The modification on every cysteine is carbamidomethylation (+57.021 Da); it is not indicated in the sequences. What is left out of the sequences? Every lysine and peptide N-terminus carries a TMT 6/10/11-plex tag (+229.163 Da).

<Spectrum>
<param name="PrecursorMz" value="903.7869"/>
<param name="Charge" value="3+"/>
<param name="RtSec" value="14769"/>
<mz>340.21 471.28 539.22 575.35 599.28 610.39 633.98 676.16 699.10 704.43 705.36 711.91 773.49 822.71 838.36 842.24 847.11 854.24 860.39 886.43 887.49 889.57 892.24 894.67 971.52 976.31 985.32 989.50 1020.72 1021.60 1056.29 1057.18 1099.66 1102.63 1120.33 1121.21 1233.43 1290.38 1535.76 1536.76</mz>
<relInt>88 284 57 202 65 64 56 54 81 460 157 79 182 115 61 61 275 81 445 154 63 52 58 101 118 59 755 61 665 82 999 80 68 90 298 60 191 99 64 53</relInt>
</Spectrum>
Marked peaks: y4 (471.28); b3 (575.35); y5 (599.28); b4 (704.43); b4 isotope (705.36); b12^2+ or a5 (773.49); b13^2+ (847.11); y8-18 (886.43); b14-18^2+ (894.67); b7 (971.52); b15^2+ (985.32); b16^2+ (1020.72); b17^2+ (1056.29); b8 (1099.66); b18^2+ (1120.33); b20^2+ (1233.43)
ID: M[Oxidation]VVEPGLQDDSEFLYAAQPELL [0.90]
PTMs: oxidation on M1
Elemental formula: C119[13C]4H190N25[15N]O40S
Calculated monoisotopic mass: 2708.3458 Da
Peptide ends: one end was not made by the enzyme

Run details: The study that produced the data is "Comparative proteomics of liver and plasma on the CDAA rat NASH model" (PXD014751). Sample source (organism): Rattus norvegicus. Sample conditions: strain: Han Wistar (RjHan:WI); time: 12 weeks on diet; diet: CDAA and CSAA animals mixed in one TMT plex. Proteins were proteolysed with trypsin. These are CID spectra acquired on Orbitrap Fusion Lumos. MS2 resolution: low (0.5 m/z tolerance).